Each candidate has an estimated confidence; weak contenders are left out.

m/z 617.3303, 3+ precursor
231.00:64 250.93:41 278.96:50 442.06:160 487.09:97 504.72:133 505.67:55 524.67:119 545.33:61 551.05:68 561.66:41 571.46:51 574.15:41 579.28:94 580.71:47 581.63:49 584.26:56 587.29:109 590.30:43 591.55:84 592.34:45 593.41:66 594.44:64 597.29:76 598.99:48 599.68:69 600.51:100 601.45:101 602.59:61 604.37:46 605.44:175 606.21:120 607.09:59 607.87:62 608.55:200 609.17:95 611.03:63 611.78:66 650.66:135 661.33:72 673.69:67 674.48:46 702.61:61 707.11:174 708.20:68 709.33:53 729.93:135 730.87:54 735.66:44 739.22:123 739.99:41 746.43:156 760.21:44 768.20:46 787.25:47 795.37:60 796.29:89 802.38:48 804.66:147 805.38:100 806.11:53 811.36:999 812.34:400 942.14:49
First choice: DYIHVVDLADGHIAALK
Chance of being right: 90%
PTMs: none
Formula: C84H132N22O25
Intensity explained: 13%
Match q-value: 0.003
Neutral mass: 1848.969 Da
Order not shown by the fragments: V5-D10, G11-A15, L16-K17
Annotated peaks:
231.00 64 n/a
250.93 41 n/a
278.96 50 b2
442.06 160 n/a
487.09 97 y14 3+
504.72 133 y10 2+ or b9-H2O 2+
505.67 55 n/a
524.67 119 y15 3+
545.33 61 n/a
551.05 68 n/a
561.66 41 n/a
571.46 51 b10 2+
574.15 41 n/a
579.28 94 y16 3+
580.71 47 n/a
581.63 49 n/a
584.26 56 n/a
587.29 109 n/a
590.30 43 n/a
591.55 84 n/a
592.34 45 n/a
593.41 66 n/a
594.44 64 n/a
597.29 76 n/a
598.99 48 n/a
599.68 69 n/a
600.51 100 n/a
601.45 101 n/a
602.59 61 n/a
604.37 46 n/a
605.44 175 n/a
606.21 120 n/a
607.09 59 n/a
607.87 62 n/a
608.55 200 n/a
609.17 95 n/a
611.03 63 n/a
611.78 66 n/a
650.66 135 n/a
661.33 72 y13 2+
673.69 67 n/a
674.48 46 n/a
702.61 61 n/a
707.11 174 n/a
708.20 68 n/a
709.33 53 n/a
729.93 135 y14 2+
730.87 54 n/a
735.66 44 n/a
739.22 123 n/a
739.99 41 n/a
746.43 156 n/a
760.21 44 n/a
768.20 46 n/a
787.25 47 n/a
795.37 60 n/a
796.29 89 b15 2+
802.38 48 n/a
804.66 147 n/a
805.38 100 n/a
806.11 53 n/a
811.36 999 n/a
812.34 400 n/a
942.14 49 n/a

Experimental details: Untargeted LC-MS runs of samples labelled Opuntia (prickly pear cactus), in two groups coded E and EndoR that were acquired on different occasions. The protein sample was treated with trypsin for digestion. Fragmentation by CID. Fragments were measured at unit resolution, so match them within 0.5 m/z.